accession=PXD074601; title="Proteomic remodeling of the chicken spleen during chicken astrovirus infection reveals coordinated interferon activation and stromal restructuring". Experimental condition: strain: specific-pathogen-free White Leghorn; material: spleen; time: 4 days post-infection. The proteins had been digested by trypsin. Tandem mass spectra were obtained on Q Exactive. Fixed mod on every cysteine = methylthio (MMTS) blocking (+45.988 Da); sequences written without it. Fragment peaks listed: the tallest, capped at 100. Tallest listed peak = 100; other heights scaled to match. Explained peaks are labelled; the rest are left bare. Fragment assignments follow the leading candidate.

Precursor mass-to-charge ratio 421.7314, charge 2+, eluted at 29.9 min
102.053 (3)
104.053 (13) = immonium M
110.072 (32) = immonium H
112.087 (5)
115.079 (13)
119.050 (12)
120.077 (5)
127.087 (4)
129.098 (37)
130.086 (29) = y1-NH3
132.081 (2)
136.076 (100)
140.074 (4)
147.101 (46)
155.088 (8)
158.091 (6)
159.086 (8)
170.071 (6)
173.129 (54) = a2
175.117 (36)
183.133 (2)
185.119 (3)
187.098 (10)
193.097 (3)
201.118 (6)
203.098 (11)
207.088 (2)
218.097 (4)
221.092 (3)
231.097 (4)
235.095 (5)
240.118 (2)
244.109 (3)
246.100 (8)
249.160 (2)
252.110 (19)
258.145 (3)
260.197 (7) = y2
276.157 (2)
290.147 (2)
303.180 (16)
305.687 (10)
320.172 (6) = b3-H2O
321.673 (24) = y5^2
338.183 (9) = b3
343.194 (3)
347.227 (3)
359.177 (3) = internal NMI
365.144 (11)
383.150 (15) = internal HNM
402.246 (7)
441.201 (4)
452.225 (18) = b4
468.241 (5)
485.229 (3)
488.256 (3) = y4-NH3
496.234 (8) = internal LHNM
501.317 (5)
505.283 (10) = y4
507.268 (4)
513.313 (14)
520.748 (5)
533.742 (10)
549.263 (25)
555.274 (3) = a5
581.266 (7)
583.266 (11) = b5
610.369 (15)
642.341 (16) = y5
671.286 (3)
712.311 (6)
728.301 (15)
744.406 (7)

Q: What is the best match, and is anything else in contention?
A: SLHNMIK [0.85]

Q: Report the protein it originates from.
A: Annexin A6 (ANXA6, P51901), residues 298 to 304 (shared; other genes: 1).

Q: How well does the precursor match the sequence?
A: Referenced to the computed m/z of 421.7313, the error is +0.3 ppm.

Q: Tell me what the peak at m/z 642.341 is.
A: Ion: y5. m/z: 642.341. Corresponds to the last 5 residues (HNMIK), charge 1+.